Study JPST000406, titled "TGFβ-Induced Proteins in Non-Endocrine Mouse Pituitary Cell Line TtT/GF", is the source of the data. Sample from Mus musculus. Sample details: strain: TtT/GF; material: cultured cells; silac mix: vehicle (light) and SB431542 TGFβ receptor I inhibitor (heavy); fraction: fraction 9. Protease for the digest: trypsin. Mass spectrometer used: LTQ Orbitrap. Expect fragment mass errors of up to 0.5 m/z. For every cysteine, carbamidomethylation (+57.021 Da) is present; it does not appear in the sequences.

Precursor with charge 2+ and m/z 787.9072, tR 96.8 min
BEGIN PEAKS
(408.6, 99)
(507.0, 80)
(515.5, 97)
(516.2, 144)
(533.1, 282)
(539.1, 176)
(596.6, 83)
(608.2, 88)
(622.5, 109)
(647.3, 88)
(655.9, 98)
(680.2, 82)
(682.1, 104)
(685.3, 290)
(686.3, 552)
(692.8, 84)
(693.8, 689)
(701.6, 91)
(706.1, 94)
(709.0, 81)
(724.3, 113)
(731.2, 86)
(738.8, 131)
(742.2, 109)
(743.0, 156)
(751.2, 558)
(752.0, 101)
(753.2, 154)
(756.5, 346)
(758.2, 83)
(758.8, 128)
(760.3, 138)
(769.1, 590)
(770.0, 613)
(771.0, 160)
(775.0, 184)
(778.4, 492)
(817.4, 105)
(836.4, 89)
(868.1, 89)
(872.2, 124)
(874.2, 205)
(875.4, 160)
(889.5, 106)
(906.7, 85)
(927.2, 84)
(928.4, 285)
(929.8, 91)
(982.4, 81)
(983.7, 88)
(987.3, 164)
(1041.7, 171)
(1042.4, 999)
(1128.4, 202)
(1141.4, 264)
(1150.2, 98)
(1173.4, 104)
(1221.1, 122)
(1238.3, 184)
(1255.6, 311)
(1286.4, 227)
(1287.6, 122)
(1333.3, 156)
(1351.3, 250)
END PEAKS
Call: TAM[Oxidation]NVNEIFMAIAK[Label:13C(6)], probability 99%
PTMs: oxidation on M3 and a heavy SILAC label on K14
Molecular formula: C62[13C]6H113N17O21S2
Precursor mass error: +3.7 ppm
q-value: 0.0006
Precursor neutral mass: 1573.800 Da
Identified fragments: 533.1 -> b5 | 539.1 -> y5 | 647.3 -> b6 | 686.3 -> y6 | 758.2 -> b7-H2O | 872.2 -> b8-NH3 | 928.4 -> y8 | 1042.4 -> y9 | 1141.4 -> y10 | 1238.3 -> b11 | 1255.6 -> y11 | 1351.3 -> b12